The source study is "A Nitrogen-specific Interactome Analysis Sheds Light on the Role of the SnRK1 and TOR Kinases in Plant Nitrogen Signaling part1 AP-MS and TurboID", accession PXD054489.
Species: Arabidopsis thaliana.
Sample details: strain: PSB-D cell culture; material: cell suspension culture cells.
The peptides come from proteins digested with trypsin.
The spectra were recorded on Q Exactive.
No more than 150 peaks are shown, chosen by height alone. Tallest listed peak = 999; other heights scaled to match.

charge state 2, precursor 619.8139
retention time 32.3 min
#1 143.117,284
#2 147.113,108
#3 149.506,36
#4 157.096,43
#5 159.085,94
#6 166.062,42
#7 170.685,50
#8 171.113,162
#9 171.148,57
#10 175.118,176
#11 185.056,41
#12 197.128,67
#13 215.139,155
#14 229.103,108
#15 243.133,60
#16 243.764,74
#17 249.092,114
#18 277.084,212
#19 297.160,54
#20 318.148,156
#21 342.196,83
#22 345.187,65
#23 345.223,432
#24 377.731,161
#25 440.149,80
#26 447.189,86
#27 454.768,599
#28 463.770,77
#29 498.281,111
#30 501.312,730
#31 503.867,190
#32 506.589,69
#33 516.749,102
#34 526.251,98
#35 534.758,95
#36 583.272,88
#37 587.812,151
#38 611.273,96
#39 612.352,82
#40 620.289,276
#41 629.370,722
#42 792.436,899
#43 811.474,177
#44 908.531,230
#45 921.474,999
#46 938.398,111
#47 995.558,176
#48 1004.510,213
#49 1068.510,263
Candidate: GLM(+15.99)EYQGVGLR
Est. probability: 99%
Could also be: nothing close
Formula: C53H87N15O17S; Monoisotopic mass: 1237.6125 Da; Mass error: +0.6 ppm; Share of listed intensity explained: 61%; Bond coverage: 7 of 10; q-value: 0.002
Fragment matches: y8 at 921.474; y7 at 792.436; y5 at 501.312; y6 at 629.370; y3 at 345.223; a2 at 143.117; y9 at 1068.510; y9-CH4SO at 1004.510; internal M(+15.99)E at 277.084; y1 at 175.118; b2 at 171.113; b3 at 318.148; p-CH4SO++ at 587.812; internal M(+15.99)E-CO at 249.092; y9++ at 534.758; b4 at 447.189; internal M(+15.99)EY at 440.149; internal GV at 157.096